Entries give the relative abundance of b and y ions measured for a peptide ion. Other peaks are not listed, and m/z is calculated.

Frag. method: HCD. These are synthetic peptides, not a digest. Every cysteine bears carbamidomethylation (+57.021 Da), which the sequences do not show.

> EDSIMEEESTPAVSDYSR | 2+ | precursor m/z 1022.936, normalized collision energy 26
894.432 [100] [y8], 627.273 [37] [y5], 1082.511 [33] [y10], 995.479 [24] [y9], 1211.554 [22] [y11]
1340.596 [21] [y12], 1469.639 [14] [y13], 963.361 [12] [b8], 1600.680 [11] [y14], 332.109 [10] [b3]
445.193 [9] [b4], 834.319 [9] [b7], 705.276 [8] [b6], 726.342 [8] [y6], 576.233 [8] [b5]
425.214 [6] [y3], 540.241 [6] [y4], 1151.441 [5] [b10], 262.151 [4] [y2], 1050.393 [4] [b9]
797.379 [3] [y7], 175.119 [2] [y1], 1418.599 [2] [b13], 800.843 [1] [y14++], 857.385 [1] [y15++]
1319.531 [1] [b12], 900.901 [1] [y16++], 245.077 [1] [b2]

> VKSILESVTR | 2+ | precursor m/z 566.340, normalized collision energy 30
904.510 [100] [y8], 516.806 [25] [y9++], 704.394 [25] [y6], 228.171 [20] [b2], 817.478 [17] [y7]
591.310 [13] [y5], 462.267 [7] [y4], 315.203 [4] [b3], 175.119 [2] [y1], 428.287 [2] [b4]
276.167 [1] [y2], 541.371 [1] [b5], 375.235 [1] [y3]

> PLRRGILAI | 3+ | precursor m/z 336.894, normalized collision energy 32
403.772 [100] [b7++], 347.230 [73] [b6++], 290.688 [52] [b5++], 132.102 [51] [y1], 439.290 [28] [b8++]
693.452 [13] [b6], 806.536 [11] [b7], 203.139 [7] [y2], 262.177 [5] [b4++], 580.368 [4] [b5]
367.245 [2] [b3], 211.144 [2] [b2], 399.769 [1] [y7++], 523.346 [1] [b4], 642.430 [1] [y6]

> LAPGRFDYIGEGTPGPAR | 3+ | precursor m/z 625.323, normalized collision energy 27
845.421 [100] [y16++], 497.283 [74] [y5], 841.416 [35] [y9], 249.145 [27] [y5++], 655.352 [23] [y7]
920.462 [17] [b8], 185.128 [15] [b2], 1033.547 [8] [b9], 880.939 [8] [y17++], 400.230 [6] [y4]
598.331 [5] [y6], 784.395 [5] [y8], 1377.680 [5] [b13], 1090.568 [4] [b10], 460.735 [4] [b8++]
757.399 [3] [b7], 610.309 [3] [b11++], 1276.632 [3] [b12], 299.669 [2] [y6++], 850.426 [2] [b17++]
175.119 [2] [y1], 1219.611 [2] [b11], 343.209 [2] [y3], 796.894 [2] [y15++], 689.344 [2] [b13++]
954.500 [2] [y10], 766.381 [2] [b15++], 638.820 [2] [b12++], 1117.564 [1] [y11], 517.277 [1] [b9++]
421.212 [1] [y9++], 545.788 [1] [b10++], 477.754 [1] [y10++]

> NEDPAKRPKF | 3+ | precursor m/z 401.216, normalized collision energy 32
422.264 [100] [y7++], 746.467 [33] [y6], 675.430 [26] [y5], 479.777 [20] [y8++], 547.335 [14] [y4]
166.086 [13] [y1], 843.520 [11] [y7], 391.234 [9] [y3], 244.093 [6] [b2], 544.298 [5] [y9++]
373.737 [4] [y6++], 294.181 [3] [y2], 338.219 [2] [y5++], 274.171 [2] [y4++], 359.120 [1] [b3]

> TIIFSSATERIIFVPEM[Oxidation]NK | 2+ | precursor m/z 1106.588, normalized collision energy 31
1106.584 [100] [b10], 1106.591 [100] [y9], 1578.889 [43] [b14], 634.286 [34] [y5], 215.139 [9] [b2]
1479.821 [8] [b13], 408.191 [5] [y3], 1332.752 [5] [b12], 261.156 [5] [y2], 1804.984 [4] [b16]
880.423 [4] [y7], 999.522 [4] [y17++], 328.223 [4] [b3], 733.355 [3] [y6], 1650.852 [2] [y14]
147.113 [1] [y1]

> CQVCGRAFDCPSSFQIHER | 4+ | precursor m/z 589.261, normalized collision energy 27
689.316 [100] [y17+++], 656.293 [54] [y16+++], 550.778 [43] [y9++], 289.096 [40] [b2], 441.220 [39] [y3]
682.363 [34] [y5], 916.464 [29] [y7], 554.305 [28] [y4], 602.950 [23] [y15+++], 415.219 [15] [y6++]
627.744 [14] [b10++], 388.165 [12] [b3], 630.793 [12] [y10++], 1003.496 [11] [y8], 458.735 [10] [y7++]
175.119 [9] [y1], 304.162 [8] [y2], 221.114 [7] [y3++]

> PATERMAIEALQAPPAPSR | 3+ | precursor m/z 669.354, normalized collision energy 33
624.346 [100] [y6], 535.769 [39] [b10++], 312.677 [35] [y6++], 695.383 [31] [y7], 527.294 [30] [y5]
1070.530 [30] [b10], 500.250 [27] [b9++], 625.349 [25] [y12++], 823.442 [23] [y8], 999.493 [18] [b9]
1183.614 [14] [b11], 264.150 [10] [y5++], 870.450 [10] [b8], 379.187 [10] [b7++], 1382.710 [9] [b13]
175.119 [9] [y1], 757.366 [9] [b7], 359.204 [6] [y3], 169.097 [6] [b2], 430.241 [5] [y4]
936.526 [5] [y9], 435.729 [4] [b8++], 656.340 [2] [b12++], 691.858 [2] [b13++], 1311.673 [2] [b12]
660.867 [2] [y13++], 555.289 [2] [b5], 348.195 [1] [y7++]